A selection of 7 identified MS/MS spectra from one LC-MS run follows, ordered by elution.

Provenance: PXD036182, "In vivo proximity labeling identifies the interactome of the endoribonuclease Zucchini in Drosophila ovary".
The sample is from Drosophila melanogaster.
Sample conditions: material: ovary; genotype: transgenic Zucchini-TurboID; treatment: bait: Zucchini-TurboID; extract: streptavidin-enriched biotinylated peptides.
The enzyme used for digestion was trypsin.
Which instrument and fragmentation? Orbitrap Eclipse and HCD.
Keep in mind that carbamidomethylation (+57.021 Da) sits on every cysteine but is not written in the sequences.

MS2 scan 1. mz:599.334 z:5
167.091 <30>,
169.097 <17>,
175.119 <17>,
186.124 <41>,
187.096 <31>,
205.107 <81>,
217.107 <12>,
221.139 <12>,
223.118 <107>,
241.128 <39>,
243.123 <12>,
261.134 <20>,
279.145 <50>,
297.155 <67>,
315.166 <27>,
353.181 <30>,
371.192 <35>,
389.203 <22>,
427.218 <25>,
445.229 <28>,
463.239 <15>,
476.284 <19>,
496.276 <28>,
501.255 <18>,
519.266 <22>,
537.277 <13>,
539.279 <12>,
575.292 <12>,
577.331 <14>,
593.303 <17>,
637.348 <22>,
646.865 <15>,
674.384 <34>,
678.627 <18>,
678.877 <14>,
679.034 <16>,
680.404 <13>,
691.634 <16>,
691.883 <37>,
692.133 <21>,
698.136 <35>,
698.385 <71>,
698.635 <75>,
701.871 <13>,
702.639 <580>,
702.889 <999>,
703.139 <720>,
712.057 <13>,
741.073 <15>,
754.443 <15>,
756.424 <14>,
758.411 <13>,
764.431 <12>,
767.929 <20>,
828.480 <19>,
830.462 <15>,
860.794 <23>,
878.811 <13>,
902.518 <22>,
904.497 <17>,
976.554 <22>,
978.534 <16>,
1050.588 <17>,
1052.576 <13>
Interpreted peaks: [(175.119, "y(1)+"), (476.284, "y(4)+"), (577.331, "y(5)+"), (674.384, "y(6)+"), (637.348, "y(11)++"), (701.871, "y(12)++"), (758.411, "y(13)++"), (186.124, "b(2)+"), (756.424, "y(7)-NH3+"), (169.097, "b(2)-NH3+")]
Peptide call: GKPLFIRHRTAAEIETERNVPTSTLR
Certainty: very likely

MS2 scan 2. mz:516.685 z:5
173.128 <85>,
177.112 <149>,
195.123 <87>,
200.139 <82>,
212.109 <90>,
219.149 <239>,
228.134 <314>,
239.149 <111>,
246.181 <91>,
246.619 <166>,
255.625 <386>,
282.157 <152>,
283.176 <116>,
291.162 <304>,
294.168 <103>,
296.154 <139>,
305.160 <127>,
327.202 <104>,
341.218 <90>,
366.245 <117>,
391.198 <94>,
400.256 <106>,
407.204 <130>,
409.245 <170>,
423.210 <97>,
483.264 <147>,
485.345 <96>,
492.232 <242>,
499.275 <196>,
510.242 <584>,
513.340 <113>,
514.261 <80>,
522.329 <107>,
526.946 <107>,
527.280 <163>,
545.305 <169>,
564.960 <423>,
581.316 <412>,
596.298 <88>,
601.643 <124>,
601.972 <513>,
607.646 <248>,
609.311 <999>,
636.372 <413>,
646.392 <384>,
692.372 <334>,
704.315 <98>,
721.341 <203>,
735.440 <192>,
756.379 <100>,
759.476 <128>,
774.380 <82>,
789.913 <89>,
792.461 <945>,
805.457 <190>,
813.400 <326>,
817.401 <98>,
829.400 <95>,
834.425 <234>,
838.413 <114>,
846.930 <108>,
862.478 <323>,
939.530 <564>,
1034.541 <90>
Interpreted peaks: [(721.341, "y(6)+"), (834.425, "y(7)+"), (1034.541, "y(9)+"), (483.264, "y(13)+++"), (789.913, "y(14)++"), (526.946, "y(14)+++"), (846.930, "y(15)++"), (564.960, "y(15)+++"), (607.646, "y(16)+++"), (646.392, "b(6)+"), (759.476, "b(7)+"), (704.315, "y(6)-NH3+"), (817.401, "y(7)-NH3+"), (219.149, "a(2)+"), (400.256, "internal KITG"), (527.280, "y(14)+++ isotope")]
Peptide call: FVKITGIQNMGRTVSIICRGSNK
Certainty: very likely
Apparently also in the isolation window: RHESVFGVNLYVK (3+), giving y(2)+ 246.181, b(2)+ 294.168, y(3)+ 409.245, b(3)+ 423.210, b(4)+ 510.242, y(4)+ 522.329, b(5)+ 609.311, y(5)+ 636.372, y(6)+ 735.440, b(6)+ 756.379, y(7)+ 792.461, b(7)+ 813.400, y(8)+ 939.530

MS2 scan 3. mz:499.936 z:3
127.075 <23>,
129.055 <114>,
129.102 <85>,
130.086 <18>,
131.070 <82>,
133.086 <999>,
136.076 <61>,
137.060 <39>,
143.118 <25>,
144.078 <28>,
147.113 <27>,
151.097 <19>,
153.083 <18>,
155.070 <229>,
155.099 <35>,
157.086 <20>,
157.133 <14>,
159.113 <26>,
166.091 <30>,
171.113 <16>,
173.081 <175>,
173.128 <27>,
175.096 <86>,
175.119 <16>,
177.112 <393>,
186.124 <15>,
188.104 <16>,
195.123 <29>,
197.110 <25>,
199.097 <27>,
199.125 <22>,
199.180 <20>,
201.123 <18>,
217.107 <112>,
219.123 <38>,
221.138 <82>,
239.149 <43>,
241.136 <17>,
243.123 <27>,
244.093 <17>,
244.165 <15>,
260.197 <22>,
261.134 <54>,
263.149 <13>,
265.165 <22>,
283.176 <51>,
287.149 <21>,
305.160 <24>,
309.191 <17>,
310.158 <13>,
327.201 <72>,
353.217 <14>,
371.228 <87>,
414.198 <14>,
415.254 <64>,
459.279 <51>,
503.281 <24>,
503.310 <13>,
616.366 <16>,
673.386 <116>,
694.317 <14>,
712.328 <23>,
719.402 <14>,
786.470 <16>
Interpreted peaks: [(147.113, "y(1)+"), (260.197, "y(2)+"), (195.123, "y(3)++"), (503.281, "y(4)+"), (616.366, "y(5)+"), (673.386, "y(6)+"), (786.470, "y(7)+"), (186.124, "b(2)+"), (712.328, "b(6)+"), (129.102, "y(1)-H2O+"), (130.086, "y(1)-NH3+"), (371.228, "y(3)-H2O+"), (694.317, "b(6)-H2O+"), (136.076, "imm(Y)")]
Peptide call: GKFEYSLGLNELK
Certainty: very likely

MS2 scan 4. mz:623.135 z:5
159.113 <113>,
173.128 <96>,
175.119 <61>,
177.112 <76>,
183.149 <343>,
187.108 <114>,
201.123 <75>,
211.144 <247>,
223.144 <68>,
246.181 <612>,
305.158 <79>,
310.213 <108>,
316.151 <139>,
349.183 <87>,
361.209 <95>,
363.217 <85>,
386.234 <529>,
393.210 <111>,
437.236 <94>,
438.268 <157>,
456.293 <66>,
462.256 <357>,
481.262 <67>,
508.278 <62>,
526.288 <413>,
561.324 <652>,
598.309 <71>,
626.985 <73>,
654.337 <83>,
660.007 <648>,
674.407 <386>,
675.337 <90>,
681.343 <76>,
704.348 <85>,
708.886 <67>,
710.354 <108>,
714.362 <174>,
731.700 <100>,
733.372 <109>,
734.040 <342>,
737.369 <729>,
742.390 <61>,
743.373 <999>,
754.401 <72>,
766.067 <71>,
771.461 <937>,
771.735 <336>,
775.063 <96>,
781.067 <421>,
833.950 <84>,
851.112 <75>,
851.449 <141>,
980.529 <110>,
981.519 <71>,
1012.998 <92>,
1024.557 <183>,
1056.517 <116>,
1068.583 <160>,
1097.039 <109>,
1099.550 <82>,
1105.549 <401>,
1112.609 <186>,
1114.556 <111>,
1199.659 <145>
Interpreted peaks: [(246.181, "y(2)+"), (361.209, "y(3)+"), (462.256, "y(4)+"), (561.324, "y(5)+"), (674.407, "y(6)+"), (771.461, "y(7)+"), (386.234, "y(7)++"), (187.108, "b(2)+"), (660.007, "b(17)+++"), (714.362, "b(18)+++"), (1114.556, "b(19)++"), (743.373, "b(19)+++"), (781.067, "b(20)+++"), (851.112, "b(22)+++"), (1105.549, "b(19)-H2O++"), (159.113, "a(2)+"), (173.128, "internal SI-CO"), (183.149, "internal IP-CO"), (201.123, "internal SI"), (211.144, "internal IP"), (310.213, "internal PLV"), (316.151, "internal VTD"), (526.288, "internal PLVTD"), (851.449, "b(22)+++ isotope")]
Peptide call: VSSFMTHGYRTRRLAVDYSIPLVTDVK
Certainty: very likely

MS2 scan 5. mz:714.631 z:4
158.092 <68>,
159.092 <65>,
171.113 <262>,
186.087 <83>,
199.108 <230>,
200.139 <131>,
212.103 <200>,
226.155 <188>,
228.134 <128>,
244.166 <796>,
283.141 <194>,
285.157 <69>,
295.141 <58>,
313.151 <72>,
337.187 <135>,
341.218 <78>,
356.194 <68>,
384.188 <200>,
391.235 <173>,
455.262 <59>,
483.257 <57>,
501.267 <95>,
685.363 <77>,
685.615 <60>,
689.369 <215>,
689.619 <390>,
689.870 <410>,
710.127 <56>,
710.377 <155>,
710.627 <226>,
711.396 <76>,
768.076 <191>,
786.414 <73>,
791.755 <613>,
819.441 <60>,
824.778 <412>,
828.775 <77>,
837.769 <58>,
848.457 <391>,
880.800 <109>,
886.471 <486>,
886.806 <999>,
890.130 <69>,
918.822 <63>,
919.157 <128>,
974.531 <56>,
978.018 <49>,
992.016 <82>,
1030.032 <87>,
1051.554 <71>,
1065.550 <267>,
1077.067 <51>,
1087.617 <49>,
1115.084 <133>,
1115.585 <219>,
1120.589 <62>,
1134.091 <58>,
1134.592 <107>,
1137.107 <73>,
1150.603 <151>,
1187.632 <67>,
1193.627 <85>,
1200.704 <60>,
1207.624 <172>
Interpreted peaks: [(244.166, "y(2)+"), (391.235, "y(3)+"), (768.076, "y(18)+++"), (791.755, "y(19)+++"), (824.778, "y(20)+++"), (848.457, "y(21)+++"), (886.471, "y(22)+++"), (918.822, "y(23)+++"), (689.369, "y(23)++++"), (199.108, "b(2)+"), (313.151, "b(3)+"), (384.188, "b(4)+"), (483.257, "b(5)+"), (226.155, "y(2)-H2O+"), (295.141, "b(3)-H2O+"), (171.113, "a(2)+"), (285.157, "a(3)+"), (356.194, "a(4)+"), (455.262, "a(5)+"), (710.127, "p-H2O++++"), (710.377, "p-NH3++++"), (158.092, "internal NA-CO"), (186.087, "internal NA"), (212.103, "internal PN"), (228.134, "internal VAG"), (283.141, "internal PNA"), (159.092, "imm(W)"), (689.619, "y(23)++++ isotope"), (689.870, "y(23)++++ 2nd isotope"), (710.627, "p-NH3++++ isotope"), (886.806, "y(22)+++ isotope"), (919.157, "y(23)+++ isotope")]
Peptide call: TPNAVAGAVSRAWWRWQHKYVFPK
Certainty: very likely

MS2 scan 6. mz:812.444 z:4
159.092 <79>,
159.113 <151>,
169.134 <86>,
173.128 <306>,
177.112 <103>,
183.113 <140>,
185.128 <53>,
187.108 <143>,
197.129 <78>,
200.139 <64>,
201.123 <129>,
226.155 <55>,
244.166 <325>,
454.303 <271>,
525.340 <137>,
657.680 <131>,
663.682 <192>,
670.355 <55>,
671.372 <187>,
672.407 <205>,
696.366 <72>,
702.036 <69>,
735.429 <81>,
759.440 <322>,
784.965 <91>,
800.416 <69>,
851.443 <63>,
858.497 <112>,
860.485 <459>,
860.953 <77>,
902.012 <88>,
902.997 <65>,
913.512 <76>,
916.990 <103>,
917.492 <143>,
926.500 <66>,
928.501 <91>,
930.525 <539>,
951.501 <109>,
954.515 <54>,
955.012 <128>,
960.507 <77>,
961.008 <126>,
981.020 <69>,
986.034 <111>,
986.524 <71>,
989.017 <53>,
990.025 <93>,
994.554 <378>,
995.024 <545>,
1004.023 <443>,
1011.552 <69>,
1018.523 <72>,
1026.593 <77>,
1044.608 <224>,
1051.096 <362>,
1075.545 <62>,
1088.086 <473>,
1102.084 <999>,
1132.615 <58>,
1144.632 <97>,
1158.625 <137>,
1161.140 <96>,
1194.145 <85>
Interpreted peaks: [(244.166, "y(2)+"), (454.303, "y(4)+"), (525.340, "y(5)+"), (672.407, "y(6)+"), (759.440, "y(7)+"), (860.485, "y(8)+"), (1044.608, "y(10)+"), (916.990, "b(16)++"), (960.507, "b(17)++"), (1004.023, "b(18)++"), (702.036, "b(19)+++"), (1102.084, "b(20)++"), (1158.625, "b(21)++"), (1194.145, "b(22)++"), (226.155, "y(2)-H2O+"), (913.512, "y(9)-H2O+"), (1026.593, "y(10)-H2O+"), (851.443, "b(15)-H2O++"), (951.501, "b(17)-H2O++"), (995.024, "b(18)-H2O++"), (169.134, "internal PV-CO"), (173.128, "internal SL-CO"), (183.113, "internal SL-H2O"), (185.128, "internal IA"), (197.129, "internal PV"), (201.123, "internal SL"), (159.092, "imm(W)"), (917.492, "b(16)++ isotope"), (961.008, "b(17)++ isotope")]
Peptide call: GELKRGSSLFWRSQSISSPVIATSFAPLPK
Certainty: very likely

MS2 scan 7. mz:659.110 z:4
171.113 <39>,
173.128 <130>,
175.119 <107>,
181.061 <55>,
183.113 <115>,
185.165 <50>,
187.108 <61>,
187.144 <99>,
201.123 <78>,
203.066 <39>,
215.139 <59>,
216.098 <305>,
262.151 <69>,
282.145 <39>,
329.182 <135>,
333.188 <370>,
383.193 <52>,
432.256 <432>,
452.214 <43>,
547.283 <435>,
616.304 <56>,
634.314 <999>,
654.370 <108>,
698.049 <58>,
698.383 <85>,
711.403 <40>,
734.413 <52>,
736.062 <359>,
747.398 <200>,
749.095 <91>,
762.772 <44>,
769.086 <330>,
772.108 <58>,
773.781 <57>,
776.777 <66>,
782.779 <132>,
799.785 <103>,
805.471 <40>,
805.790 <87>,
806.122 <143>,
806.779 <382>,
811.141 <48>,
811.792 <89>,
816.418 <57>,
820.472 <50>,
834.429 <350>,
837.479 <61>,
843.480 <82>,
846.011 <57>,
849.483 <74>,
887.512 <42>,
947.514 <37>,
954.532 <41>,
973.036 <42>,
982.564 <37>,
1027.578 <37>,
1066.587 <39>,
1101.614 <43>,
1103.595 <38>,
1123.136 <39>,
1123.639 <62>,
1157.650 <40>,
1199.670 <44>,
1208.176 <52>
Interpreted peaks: [(175.119, "y(1)+"), (834.429, "y(6)+"), (837.479, "y(14)++"), (654.370, "y(17)+++"), (698.049, "y(18)+++"), (1103.595, "y(19)++"), (736.062, "y(19)+++"), (769.086, "y(20)+++"), (806.779, "y(21)+++"), (216.098, "b(2)+"), (329.182, "b(3)+"), (816.418, "y(6)-H2O+"), (973.036, "b(18)-H2O++"), (698.383, "y(18)+++ isotope")]
Peptide call: SQLVNMSTVLTRAVSIVYPNRER
Certainty: very likely